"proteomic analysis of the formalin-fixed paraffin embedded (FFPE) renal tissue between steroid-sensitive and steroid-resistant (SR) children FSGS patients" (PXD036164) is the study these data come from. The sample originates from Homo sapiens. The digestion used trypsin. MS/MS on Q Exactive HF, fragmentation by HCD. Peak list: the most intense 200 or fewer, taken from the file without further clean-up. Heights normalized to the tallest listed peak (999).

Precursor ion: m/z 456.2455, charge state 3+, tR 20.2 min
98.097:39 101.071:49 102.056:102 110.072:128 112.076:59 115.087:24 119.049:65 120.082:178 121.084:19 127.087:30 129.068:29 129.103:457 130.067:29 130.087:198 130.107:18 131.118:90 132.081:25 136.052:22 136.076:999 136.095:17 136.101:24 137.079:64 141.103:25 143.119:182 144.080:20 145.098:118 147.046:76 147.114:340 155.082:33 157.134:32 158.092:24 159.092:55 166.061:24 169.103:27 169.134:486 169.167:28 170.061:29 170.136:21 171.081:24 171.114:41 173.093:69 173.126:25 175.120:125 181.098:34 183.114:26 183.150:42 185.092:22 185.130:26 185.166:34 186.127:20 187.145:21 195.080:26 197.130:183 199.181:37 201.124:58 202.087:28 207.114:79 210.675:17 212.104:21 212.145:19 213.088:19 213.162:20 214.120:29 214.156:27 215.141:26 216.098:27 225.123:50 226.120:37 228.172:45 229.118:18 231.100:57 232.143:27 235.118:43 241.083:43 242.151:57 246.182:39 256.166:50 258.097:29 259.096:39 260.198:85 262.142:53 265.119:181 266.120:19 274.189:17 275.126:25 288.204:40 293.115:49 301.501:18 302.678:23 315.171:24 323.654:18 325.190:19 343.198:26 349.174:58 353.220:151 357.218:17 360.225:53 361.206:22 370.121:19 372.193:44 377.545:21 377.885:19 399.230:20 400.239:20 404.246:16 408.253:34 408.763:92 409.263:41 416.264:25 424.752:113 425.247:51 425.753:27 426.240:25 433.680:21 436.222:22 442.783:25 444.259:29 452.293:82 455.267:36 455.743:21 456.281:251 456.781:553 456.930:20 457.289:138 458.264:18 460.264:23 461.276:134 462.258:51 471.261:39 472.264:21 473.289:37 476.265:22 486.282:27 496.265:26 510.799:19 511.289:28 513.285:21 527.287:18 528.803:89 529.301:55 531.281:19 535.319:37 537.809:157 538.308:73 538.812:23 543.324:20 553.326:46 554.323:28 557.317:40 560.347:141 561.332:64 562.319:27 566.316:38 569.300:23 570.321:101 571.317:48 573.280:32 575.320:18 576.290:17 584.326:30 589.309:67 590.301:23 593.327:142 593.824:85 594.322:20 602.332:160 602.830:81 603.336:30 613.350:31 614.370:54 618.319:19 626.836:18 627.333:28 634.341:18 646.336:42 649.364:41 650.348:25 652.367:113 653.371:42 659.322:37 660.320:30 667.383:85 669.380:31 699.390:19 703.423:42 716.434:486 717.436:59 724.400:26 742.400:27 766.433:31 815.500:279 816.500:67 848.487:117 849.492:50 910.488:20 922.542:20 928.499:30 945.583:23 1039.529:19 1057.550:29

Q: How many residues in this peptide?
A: It contains 11 residues.

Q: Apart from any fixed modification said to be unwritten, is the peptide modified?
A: No modification to report.

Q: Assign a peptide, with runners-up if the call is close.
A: YEEEIKLLSDK
Match probability: 0.99

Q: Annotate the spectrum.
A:
136.076	immonium Y
129.103	y1-H2O
147.114	y1
130.087	y1-NH3
265.119	a2
602.332	y10++
537.809	y9++
593.327	y10-H2O++
102.056	immonium E
408.763	y7++
528.803	y9-H2O++
593.824	y10-H2O++ 13C
602.830	y10++ 13C
538.308	y9++ 13C
137.079	immonium Y 13C
349.174	y3
529.301	y9-H2O++ 13C
262.142	y2
462.258	y4
293.115	b2
409.263	y7++ 13C
473.289	y8++
603.336	y10++ 13C2
538.812	y9++ 13C2
594.322	y10-H2O++ 13C2
266.120	a2 13C
130.107	y1-H2O 13C